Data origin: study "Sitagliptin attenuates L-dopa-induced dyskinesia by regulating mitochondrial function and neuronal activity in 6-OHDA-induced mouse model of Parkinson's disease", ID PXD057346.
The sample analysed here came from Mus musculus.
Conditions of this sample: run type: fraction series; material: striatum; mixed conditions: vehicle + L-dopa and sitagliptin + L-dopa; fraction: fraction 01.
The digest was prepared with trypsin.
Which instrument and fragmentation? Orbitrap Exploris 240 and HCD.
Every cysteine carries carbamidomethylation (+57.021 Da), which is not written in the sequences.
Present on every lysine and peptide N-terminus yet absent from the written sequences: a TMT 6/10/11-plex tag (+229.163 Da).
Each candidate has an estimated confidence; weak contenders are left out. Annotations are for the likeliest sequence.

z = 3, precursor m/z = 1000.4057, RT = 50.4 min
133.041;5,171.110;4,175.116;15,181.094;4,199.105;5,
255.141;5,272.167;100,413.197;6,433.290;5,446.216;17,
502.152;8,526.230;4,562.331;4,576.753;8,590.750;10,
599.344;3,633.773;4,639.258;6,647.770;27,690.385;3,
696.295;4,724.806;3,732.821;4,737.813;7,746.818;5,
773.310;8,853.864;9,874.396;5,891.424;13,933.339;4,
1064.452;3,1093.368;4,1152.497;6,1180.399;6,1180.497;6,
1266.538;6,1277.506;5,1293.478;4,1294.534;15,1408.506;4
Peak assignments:
  133.04 immonium C(cam)
  171.11 internal PT-CO
  175.12 y1
  181.09 internal PT-H2O
  199.11 internal PT
  255.14 y2-NH3
  272.17 y2
  413.20 internal PTVD
  446.22 b5 2+
  502.15 internal PECD
  526.23 b6 2+
  590.75 b7 2+
  599.34 b3-NH3
  639.26 b8-NH3 2+
  647.77 b8 2+
  696.30 b9 2+
  737.81 b10-H2O 2+
  746.82 b10 2+
  773.31 y6
  853.86 b12 2+
  874.40 b5-NH3
  891.42 b5
  933.34 y7
  1093.37 y8
  1152.50 a7
  1180.40 y9
  1180.50 b7
  1266.54 a8
  1277.51 b8-NH3
  1293.48 y10
  1294.53 b8
  1408.51 y11
Top hit: RMVCDCENPTVDLSCCPECDPR, probability 0.99
Mods: only the fixed ones
Molecular formula: C114[13C]4H192N35[15N]O43S6
Theoretical neutral mass: 2998.2373 Da
Intensity explained: 90%
Backbone bonds with an ion: 14 of 21
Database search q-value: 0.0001
Protein: Protein kinase C-binding protein NELL2 (Nell2, Q61220)
Location: 677-698
Taxon: Mus musculus
Measured neutral mass: 2998.195 Da